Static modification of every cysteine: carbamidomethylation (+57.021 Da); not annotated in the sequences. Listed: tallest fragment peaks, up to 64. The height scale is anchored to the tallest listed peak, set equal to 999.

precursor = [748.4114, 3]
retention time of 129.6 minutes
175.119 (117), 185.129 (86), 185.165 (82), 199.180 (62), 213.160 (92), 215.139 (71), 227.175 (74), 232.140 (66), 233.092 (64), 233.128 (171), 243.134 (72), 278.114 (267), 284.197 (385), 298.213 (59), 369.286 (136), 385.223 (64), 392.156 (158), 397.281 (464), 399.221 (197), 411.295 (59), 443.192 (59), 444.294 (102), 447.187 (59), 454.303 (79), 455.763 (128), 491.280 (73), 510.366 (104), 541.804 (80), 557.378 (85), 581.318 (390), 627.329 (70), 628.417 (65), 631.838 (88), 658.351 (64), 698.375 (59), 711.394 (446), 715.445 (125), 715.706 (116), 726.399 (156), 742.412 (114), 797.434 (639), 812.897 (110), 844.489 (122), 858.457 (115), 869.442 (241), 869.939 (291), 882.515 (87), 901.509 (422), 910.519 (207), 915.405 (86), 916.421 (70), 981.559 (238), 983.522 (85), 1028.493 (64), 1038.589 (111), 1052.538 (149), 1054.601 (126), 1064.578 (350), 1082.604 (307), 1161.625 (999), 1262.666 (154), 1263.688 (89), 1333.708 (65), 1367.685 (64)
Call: MREPIVAIATPYGESAIGIVR
Match confidence: 99%
Modifications: none
Elemental formula: C100H167N27O29S
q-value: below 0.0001
Protein: tRNA modification GTPase MnmE (mnmE, O67030)
Residues: 1-21
Taxon: Aquifex aeolicus
Peak identities: 175.119 = y1, 185.129 = int(AI), 185.165 = int(IV-CO), 213.160 = int(IV), 284.197 = int(IVA), 397.281 = int(IVAI), 399.221 = b7++, 444.294 = y4, 447.187 = int(PYGE), 455.763 = b8++, 491.280 = b9++, 541.804 = b10++, 557.378 = y5, 581.318 = y11++, 627.329 = b5, 628.417 = y6, 631.838 = y12++, 658.351 = y13-H2O++, 715.445 = y7, 726.399 = b6, 742.412 = precursor-H2O+++, 797.434 = b7, 844.489 = y8, 901.509 = y9, 910.519 = b8, 981.559 = b9, 1064.578 = y10, 1082.604 = b10, 1161.625 = y11, 1262.666 = y12, 1333.708 = y13
Further peaks fit a co-eluting peptide: YNNILEQSEVGHFPPWVGR [z=3] - 232.140 = y2, 278.114 = b2, 392.156 = b3, 711.394 = y6, 858.457 = y7, 1052.538 = y9, 1367.685 = y12

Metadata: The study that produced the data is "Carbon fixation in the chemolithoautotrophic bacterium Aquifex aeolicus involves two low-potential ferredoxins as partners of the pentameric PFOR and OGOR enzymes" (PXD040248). The analysed material came from Aquifex aeolicus. Sample conditions: strain: VF5; material: cells; medium: SME mineral medium with thiosulfate under H2/CO2; time: late exponential phase; extract: total protein extract (5% SDS), S-Trap digestion. The proteins underwent trypsin digestion. Acquired on Q Exactive with HCD.